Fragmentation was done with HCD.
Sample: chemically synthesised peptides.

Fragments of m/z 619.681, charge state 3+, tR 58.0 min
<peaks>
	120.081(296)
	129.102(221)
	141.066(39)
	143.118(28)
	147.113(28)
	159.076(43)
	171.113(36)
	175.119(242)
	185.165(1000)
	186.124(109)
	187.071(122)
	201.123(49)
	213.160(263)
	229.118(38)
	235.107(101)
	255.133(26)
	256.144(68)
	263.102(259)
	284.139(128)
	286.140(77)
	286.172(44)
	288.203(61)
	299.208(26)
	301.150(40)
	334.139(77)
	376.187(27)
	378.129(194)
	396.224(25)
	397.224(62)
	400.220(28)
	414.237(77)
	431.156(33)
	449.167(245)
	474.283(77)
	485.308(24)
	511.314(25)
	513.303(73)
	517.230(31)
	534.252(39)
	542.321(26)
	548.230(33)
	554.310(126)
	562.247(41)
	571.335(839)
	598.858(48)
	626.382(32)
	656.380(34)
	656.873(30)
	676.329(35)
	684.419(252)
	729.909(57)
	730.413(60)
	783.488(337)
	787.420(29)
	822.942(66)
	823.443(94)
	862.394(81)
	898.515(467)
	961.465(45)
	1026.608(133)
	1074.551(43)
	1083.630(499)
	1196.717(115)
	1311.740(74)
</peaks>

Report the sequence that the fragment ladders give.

The neutral mass is 1856.021 Da for the 3+ precursor at m/z 619.681.

Here is the y series, read from the C-terminus and starting from water plus a proton (19.018):
y1 175.119: +156.101 = R
y2 288.203: +113.084 = L/I
y3 474.283: +186.080 = W
y4 571.335: +97.052 = P
y5 684.419: +113.084 = L/I
y6 783.488: +99.069 = V
y7 898.515: +115.027 = D
y8 1026.608: +128.093 = K
y9 1083.630: +57.022 = G
y10 1196.717: +113.087 = L/I
y11 1311.740: +115.023 = D
Gap between the last y ion and the whole peptide (MH+): 545.29 = residues left unassigned

b series, N-terminal residue first, counted from a proton (1.007):
b2 213.160: +212.153 = possibly L/I + V
b ion 1074.551: +861.391 = residues left unassigned

Given the precursor mass, the b ion at 213.160 and the y ion at 1311.740 break bonds that are 333.14 apart: possibly F + W

So far the sequence reads [gap 212.153][gap 333.14]DLGKDVLPWLR, with masses in place of the unread parts. L is written for L/I.

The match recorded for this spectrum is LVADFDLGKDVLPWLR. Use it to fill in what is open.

Gap 212.153 -> LV (212.152)
Gap 333.14 -> ADF (333.132)
Calculated mass 1856.020 Da; observed 1856.021 Da.

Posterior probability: 99%
Fragment ions:
imm. F	120.081
int VA-CO	143.118
int AD-CO	159.076
int VA	171.113
y1	175.119
a2	185.165
int GK	186.124
int AD	187.071
int DL-CO	201.123
b2	213.160
int DL	229.118
int DF-CO	235.107
int PW-CO	256.144
int DF	263.102
int PW	284.139
int VAD	286.140
y4^2	286.172
y2	288.203
int LGK	299.208
int GKD	301.150
int ADF	334.139
int FDL	376.187
int DFD	378.129
int LPW	397.224
int GKDV	400.220
int DLGK	414.237
int ADFD	449.167
y3	474.283
y9^2	542.321
y4-NH3	554.310
y4	571.335
y10^2	598.858
y11^2	656.380
y5	684.419
y12^2	729.909
y12^2+i	730.413
y6	783.488
y13^2	787.420
y14^2	822.942
y14^2+i	823.443
y7	898.515
y8	1026.608
b10	1074.551
y9	1083.630
y10	1196.717
y11	1311.740